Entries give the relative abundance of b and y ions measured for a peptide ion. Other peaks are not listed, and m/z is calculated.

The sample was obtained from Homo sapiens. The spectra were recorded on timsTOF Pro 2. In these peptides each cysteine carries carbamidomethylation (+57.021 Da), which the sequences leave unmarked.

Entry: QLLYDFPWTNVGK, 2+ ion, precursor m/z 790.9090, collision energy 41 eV
<peaks>
801.425, int 804 "y7"
877.445, int 356 "b7"
948.494, int 787 "y8"
1063.521, int 999 "y9"
1226.584, int 779 "y10"
1339.668, int 635 "y11"
1452.752, int 161 "y12"
</peaks>

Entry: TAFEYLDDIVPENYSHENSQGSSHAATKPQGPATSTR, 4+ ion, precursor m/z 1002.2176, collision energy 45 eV
<peaks>
320.160, int 502 "b3"
449.203, int 524 "b4"
572.309, int 546 "y11(2+)"
607.828, int 568 "y12(2+)"
612.266, int 618 "b5"
689.358, int 359 "y7"
725.350, int 999 "b6"
817.416, int 381 "y8"
914.469, int 563 "y9"
955.404, int 541 "b8"
1056.507, int 690 "y21(2+)"
1068.488, int 331 "b9"
1143.612, int 260 "y11"
1167.557, int 55 "b10"
1168.552, int 138 "y23(2+)"
1214.649, int 260 "y12"
1264.610, int 260 "b11"
1285.686, int 414 "y13"
1420.153, int 629 "y27(2+)"
</peaks>

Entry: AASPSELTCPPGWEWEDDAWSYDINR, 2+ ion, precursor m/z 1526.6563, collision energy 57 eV
<peaks>
402.246, int 790 "y3"
517.273, int 86 "y4"
656.325, int 790 "b7"
680.336, int 951 "y5"
757.373, int 970 "b8"
767.368, int 999 "y6"
917.403, int 923 "b9"
953.448, int 894 "y7"
1111.509, int 304 "b11"
1139.512, int 314 "y9"
1168.530, int 86 "b12"
1569.661, int 599 "y12"
</peaks>

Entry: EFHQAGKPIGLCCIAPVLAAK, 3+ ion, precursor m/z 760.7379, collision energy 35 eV
<peaks>
402.271, int 360 "y4"
414.177, int 523 "b3"
504.767, int 602 "b9(2+)"
542.236, int 597 "b4"
598.392, int 259 "y6"
608.333, int 296 "y11(2+)"
613.273, int 999 "b5"
669.429, int 761 "y7"
669.835, int 428 "b12(2+)"
670.294, int 581 "b6"
741.912, int 814 "y14(2+)"
749.850, int 529 "b13(2+)"
782.513, int 338 "y8"
798.389, int 344 "b7"
806.392, int 608 "b14(2+)"
834.470, int 449 "y16(2+)"
841.911, int 270 "b15(2+)"
869.989, int 645 "y17(2+)"
934.018, int 180 "y18(2+)"
942.544, int 333 "y9"
996.513, int 270 "b18(2+)"
1032.032, int 338 "b19(2+)"
1102.575, int 48 "y10"
1178.632, int 602 "b11"
1272.680, int 180 "y12"
</peaks>

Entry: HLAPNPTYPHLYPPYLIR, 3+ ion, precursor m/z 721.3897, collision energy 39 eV
<peaks>
564.350, int 354 "y4"
564.783, int 878 "b10(2+)"
661.403, int 983 "y5"
716.393, int 443 "y11(2+)"
731.383, int 467 "b7"
758.456, int 886 "y6"
815.443, int 765 "y13(2+)"
920.991, int 604 "y15(2+)"
921.519, int 999 "y7"
956.509, int 781 "y16(2+)"
1034.603, int 693 "y8"
1268.715, int 491 "y10"
</peaks>

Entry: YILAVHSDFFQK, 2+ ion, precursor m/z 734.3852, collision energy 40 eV
<peaks>
390.239, int 461 "b3"
422.240, int 290 "y3"
461.276, int 314 "b4"
569.308, int 80 "y4"
697.403, int 440 "b6"
771.367, int 440 "y6"
899.462, int 210 "b8"
908.426, int 999 "y7"
1007.495, int 157 "y8"
1046.531, int 503 "b9"
1078.532, int 199 "y9"
1191.616, int 360 "y10"
</peaks>

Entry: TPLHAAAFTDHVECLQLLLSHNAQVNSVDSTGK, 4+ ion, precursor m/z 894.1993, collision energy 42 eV
<peaks>
392.214, int 931 "y4"
449.251, int 999 "b4"
591.325, int 886 "b6"
606.309, int 939 "y6"
610.299, int 556 "y12(2+)"
631.320, int 398 "b12(2+)"
678.829, int 458 "y13(2+)"
693.341, int 743 "y7"
695.841, int 481 "b13(2+)"
775.856, int 346 "b14(2+)"
807.384, int 631 "y8"
832.398, int 346 "b15(2+)"
891.971, int 668 "y17(2+)"
896.428, int 68 "b16(2+)"
952.970, int 278 "b17(2+)"
1009.512, int 706 "b18(2+)"
1109.570, int 661 "b20(2+)"
1219.591, int 639 "y12"
1261.632, int 158 "b12"
</peaks>

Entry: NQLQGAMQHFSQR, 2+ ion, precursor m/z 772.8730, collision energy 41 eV
<peaks>
303.178, int 999 "y2"
356.193, int 935 "b3"
390.210, int 526 "y3"
484.251, int 374 "b4"
537.278, int 497 "y4"
612.310, int 654 "b6"
674.337, int 637 "y5"
743.350, int 421 "b7"
802.395, int 310 "y6"
871.409, int 199 "b8"
1004.473, int 596 "y8"
1061.495, int 642 "y9"
1189.553, int 415 "y10"
1302.637, int 859 "y11"
</peaks>

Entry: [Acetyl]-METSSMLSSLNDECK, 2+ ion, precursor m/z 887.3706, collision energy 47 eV
<peaks>
303.101, int 587 "b2"
307.143, int 862 "y2"
404.149, int 746 "b3"
436.186, int 599 "y3"
551.213, int 527 "y4"
665.256, int 472 "y5"
778.340, int 401 "y6"
865.372, int 324 "y7"
952.404, int 999 "y8"
1065.488, int 873 "y9"
1283.561, int 241 "y11"
1370.593, int 445 "y12"
</peaks>

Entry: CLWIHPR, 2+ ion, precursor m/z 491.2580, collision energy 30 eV
<peaks>
272.172, int 349 "y2"
274.122, int 598 "b2"
409.231, int 712 "y3"
460.201, int 232 "b3"
522.315, int 228 "y4"
573.285, int 767 "b4"
708.394, int 999 "y5"
821.478, int 290 "y6"
</peaks>

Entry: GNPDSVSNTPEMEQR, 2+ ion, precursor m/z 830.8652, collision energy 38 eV
<peaks>
303.178, int 539 "y2"
570.252, int 482 "b6"
657.284, int 468 "b7"
692.303, int 602 "y5"
789.356, int 999 "y6"
872.374, int 390 "b9"
890.404, int 376 "y7"
1004.447, int 574 "y8"
1091.479, int 645 "y9"
1190.547, int 340 "y10"
1229.510, int 64 "b12"
1277.579, int 645 "y11"
</peaks>